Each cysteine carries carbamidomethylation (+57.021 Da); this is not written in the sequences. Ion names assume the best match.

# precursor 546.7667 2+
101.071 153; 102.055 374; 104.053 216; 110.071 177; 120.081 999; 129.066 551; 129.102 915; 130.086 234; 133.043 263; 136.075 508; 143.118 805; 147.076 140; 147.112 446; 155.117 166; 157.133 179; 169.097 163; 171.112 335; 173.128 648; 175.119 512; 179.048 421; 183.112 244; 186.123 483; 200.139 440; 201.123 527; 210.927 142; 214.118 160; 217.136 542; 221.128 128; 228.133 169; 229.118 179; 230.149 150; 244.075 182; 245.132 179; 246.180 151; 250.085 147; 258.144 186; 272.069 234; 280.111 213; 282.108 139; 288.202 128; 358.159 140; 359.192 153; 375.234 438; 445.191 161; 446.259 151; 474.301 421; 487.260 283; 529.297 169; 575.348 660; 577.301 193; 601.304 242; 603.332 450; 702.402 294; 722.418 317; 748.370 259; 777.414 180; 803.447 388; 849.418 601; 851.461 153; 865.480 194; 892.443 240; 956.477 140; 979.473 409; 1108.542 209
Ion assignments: y1 +K 147.112; y2 +V 246.180; y5 +EDL 603.332; y6 +V 702.402; y7 +T 803.447; y1-H2O 129.102; y1-NH3 130.086; b2-H2O 272.069; a1 102.055; imm. C(cam) 133.043
Possible peptides:
  ECTVEDLVK 0.99
Elemental formula: C45H77N11O18S
Precursor error: +1.8 ppm
Share of listed intensity explained: 19%
Order not shown by the fragments: E1-C2, E5-L7
Probably co-isolated: GLTKEPCEFTVVTR (3+), giving b2 171.112; y1 175.119; y3 375.234; y4 474.301; b5 529.297; y5 575.348; y6 722.418; y7 851.461; y9 1108.542

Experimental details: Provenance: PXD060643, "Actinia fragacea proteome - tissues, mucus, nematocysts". Sample: Actinia fragacea. The sample: material: nematocysts; extract: SDT buffer protein extract, trypsin digest. Proteins were subjected to digestion with trypsin. Acquired on Q Exactive HF.